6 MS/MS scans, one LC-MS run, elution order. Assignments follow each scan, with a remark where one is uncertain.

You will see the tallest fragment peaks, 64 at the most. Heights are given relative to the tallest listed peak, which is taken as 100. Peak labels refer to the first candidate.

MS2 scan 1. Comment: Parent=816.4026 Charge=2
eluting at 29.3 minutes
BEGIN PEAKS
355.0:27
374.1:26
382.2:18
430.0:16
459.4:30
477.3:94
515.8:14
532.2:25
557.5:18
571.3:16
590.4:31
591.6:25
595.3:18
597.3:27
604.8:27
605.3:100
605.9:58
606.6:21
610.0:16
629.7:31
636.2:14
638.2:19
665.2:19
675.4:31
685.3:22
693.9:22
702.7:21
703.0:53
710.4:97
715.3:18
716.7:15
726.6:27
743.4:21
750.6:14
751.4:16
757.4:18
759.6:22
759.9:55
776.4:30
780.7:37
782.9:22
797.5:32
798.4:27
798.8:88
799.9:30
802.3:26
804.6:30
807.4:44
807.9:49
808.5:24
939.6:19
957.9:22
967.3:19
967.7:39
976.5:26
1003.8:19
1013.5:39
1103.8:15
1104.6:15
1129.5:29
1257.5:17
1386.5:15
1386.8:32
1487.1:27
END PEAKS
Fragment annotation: 675.4 is y6, 804.6 is y7 +E, 967.7 is y8 +Y, 1104.6 is y9 +H, 710.4 is y12^2 +GEE, 759.9 is y13^2 +V, 665.2 is b6, 1129.5 is b10, 1257.5 is b11 +Q, 629.7 is b11^2, 1386.8 is b12 +Q[Deamidated], 557.5 is y5-NH3, 939.6 is b8-H2O, 807.4 is p-H2O^2
Proposed peptide: IVGEEHYETAQQ[Deamidated]VK, probability 50%; or IVGEEHYETAQ[Deamidated]QVK, probability 45%
Too few site-determining ions to place the modification firmly.

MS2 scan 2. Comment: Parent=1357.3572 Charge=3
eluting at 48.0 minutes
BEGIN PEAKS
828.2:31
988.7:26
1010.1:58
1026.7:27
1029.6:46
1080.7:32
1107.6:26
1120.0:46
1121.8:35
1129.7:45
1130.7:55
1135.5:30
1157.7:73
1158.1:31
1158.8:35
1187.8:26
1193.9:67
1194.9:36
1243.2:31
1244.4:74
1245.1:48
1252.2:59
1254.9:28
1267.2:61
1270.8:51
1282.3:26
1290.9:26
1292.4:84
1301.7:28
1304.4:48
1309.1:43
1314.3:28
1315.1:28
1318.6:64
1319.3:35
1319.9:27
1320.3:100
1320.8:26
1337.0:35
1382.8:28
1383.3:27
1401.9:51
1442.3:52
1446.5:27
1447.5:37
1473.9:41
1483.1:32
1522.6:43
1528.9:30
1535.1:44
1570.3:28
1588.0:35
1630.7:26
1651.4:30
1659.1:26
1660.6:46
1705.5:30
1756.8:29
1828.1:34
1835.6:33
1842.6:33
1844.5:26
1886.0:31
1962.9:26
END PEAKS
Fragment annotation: 1029.6 is y8, 1157.7 is y9 +Q, 1270.8 is y10 +I, 828.2 is y13^2 +QQQ, 1319.9 is y21^2, 1842.6 is y30^2, 1314.3 is y32^3 +QQ, 1107.6 is b9, 1756.8 is b15-H2O, 1705.5 is b28-H2O^2
Proposed peptide: EQQLQQSQHPQVSQQQQQQQQQQIQMQQLLLQR at M+1, probability 45%

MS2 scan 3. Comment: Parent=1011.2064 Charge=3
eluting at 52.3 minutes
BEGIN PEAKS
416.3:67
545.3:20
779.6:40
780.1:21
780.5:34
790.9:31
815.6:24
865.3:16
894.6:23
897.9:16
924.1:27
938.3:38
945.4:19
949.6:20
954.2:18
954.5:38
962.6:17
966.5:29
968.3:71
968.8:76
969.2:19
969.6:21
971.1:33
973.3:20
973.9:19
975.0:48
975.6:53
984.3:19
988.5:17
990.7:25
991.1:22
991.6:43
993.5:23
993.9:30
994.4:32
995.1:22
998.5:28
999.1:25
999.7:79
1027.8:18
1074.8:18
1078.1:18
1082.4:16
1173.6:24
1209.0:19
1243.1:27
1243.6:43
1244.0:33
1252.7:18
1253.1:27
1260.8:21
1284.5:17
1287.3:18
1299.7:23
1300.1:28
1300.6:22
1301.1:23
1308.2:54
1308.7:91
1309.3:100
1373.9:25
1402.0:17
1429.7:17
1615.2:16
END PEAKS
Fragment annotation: 416.3 is y4, 1027.8 is y10, 1253.1 is y23^2, 1373.9 is y25^2 +IE, 968.3 is y26^3 +R, 545.3 is b8^2, 924.1 is b15^2, 1308.7 is b23^2, 1429.7 is b26^2 +GIA, 815.6 is y8 or b21^3, 1299.7 is b10-H2O or b23-H2O^2
Proposed peptide: ERIEQYNREVTIVN[Deamidated]TGTVLQVGDGIAR, probability 25%; or ERIEQYNREVTIVNTGTVLQVGDGIAR at M+1, probability 10%
The 1 Da shift has two readings: isotope or deamidation.

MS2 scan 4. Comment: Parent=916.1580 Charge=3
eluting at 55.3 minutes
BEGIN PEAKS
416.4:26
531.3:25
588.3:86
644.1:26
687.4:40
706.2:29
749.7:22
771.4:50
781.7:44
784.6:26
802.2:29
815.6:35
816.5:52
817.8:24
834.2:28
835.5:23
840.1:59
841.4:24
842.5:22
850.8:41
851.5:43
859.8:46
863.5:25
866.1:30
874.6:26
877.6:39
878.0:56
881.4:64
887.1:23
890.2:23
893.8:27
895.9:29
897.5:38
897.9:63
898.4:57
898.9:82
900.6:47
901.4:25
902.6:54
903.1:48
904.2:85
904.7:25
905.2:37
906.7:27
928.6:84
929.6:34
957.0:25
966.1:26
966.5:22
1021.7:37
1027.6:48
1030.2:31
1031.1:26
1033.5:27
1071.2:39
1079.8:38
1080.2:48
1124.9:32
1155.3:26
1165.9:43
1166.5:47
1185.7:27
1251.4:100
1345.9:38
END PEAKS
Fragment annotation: 416.4 is y4, 531.3 is y5 +D, 588.3 is y6 +G, 687.4 is y7 +V, 815.6 is y8 +Q, 928.6 is y9 +L, 1027.6 is y10 +V, 1185.7 is y12 +GT, 644.1 is y13^2 +T, 835.5 is y23^3, 1345.9 is b11, 966.1 is b17^2, 1030.2 is b18^2 +Q, 1079.8 is b19^2 +V, 1165.9 is b21^2 +GD, 957.0 is b17-H2O^2, 929.6 is y9 13C
Proposed peptide: IEQYNREVTIVNTGTVLQVGDGIAR at M+1, probability 85%
Calculated mass: 2744.4457 Da

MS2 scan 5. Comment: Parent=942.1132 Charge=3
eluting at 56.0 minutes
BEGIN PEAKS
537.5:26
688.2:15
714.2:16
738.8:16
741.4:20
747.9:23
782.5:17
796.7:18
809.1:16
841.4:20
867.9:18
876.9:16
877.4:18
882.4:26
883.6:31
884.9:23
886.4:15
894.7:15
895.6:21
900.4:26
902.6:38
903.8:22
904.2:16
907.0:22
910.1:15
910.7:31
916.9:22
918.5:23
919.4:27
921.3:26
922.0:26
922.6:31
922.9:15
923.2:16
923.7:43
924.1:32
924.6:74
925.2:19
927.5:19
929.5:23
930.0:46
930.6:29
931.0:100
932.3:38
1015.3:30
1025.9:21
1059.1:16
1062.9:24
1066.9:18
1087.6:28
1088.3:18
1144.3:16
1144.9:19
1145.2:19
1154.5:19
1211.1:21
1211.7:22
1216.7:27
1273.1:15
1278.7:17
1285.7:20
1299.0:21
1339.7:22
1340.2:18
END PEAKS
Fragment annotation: no ion series assigned
Proposed peptide: not identified

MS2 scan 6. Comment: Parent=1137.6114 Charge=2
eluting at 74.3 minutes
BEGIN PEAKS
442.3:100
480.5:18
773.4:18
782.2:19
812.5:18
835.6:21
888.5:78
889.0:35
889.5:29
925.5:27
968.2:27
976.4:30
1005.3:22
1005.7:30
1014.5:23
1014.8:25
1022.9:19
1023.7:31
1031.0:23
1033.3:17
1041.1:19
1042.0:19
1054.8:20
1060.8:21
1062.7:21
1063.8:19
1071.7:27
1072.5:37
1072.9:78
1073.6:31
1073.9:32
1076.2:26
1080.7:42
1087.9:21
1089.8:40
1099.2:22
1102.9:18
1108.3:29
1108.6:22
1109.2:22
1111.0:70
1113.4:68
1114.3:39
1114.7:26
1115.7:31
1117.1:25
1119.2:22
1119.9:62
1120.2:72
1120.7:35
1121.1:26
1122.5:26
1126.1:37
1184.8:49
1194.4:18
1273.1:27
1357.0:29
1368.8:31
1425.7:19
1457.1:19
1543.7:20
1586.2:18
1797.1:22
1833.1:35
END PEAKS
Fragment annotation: 442.3 is y4, 773.4 is y7 +SMI, 888.5 is y8 +D, 1072.9 is y10 +AI, 976.4 is b9, 1833.1 is b17, 1368.8 is b13-H2O
Proposed peptide: SVYEPLQ[Deamidated]TGLIAIDSMIPIGR, probability 50%

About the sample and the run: Source organism: Arabidopsis thaliana. Peptides were generated by digestion with trypsin. Instrument and fragmentation method: Orbitrap Fusion, CID. Fragment tolerance: 0.5 m/z.